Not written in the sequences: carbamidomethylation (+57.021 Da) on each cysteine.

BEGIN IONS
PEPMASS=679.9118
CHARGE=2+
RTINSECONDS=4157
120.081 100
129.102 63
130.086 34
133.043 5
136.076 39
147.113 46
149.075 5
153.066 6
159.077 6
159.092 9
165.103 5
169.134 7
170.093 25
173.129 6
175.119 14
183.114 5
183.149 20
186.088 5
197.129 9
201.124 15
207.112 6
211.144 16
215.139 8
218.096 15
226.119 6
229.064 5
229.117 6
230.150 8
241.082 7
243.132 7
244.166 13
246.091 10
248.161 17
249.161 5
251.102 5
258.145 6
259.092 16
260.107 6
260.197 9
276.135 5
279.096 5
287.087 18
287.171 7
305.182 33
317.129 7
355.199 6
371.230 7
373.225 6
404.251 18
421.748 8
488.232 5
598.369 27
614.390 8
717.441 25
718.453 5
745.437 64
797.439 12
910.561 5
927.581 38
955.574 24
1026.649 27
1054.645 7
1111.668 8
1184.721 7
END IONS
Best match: RGTLIGFPIVGTK
Reliability: 99%
PTMs: none
Calculated mass: 1357.8082 Da
Error: +0.6 ppm
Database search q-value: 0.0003
Protein match: Elongation factor G 2 (fusA2, Q73NV3)
Observed mass: 1357.809 Da
Residues the ladder does not order: R1-G6
Explained peaks: 147.113: y1 +K, 248.161: y2 +T, 305.182: y3 +G, 404.251: y4 +V, 614.390: y6 +PI, 598.369: b6, 745.437: b7 +F, 373.225: b7^2, 421.748: b8^2 +P, 955.574: b9 +I, 1054.645: b10 +V, 1111.668: b11 +G, 129.102: y1-H2O, 130.086: y1-NH3, 230.150: y2-H2O, 287.171: y3-H2O, 717.441: a7, 927.581: a9, 1026.649: a10, 159.077: GT internal, 183.149: PI-CO internal, 197.129: TL-H2O internal, 211.144: PI internal, 215.139: TL internal, 258.145: VGT internal, 371.230: IVGT internal, 120.081: immonium F

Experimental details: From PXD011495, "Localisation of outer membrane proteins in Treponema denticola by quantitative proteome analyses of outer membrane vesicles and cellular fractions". The sample was sourced from Treponema denticola ATCC 35405. The sample: strain: ATCC 35405. The sample was digested using trypsin. The instrument was Q Exactive, and the fragmentation method was HCD.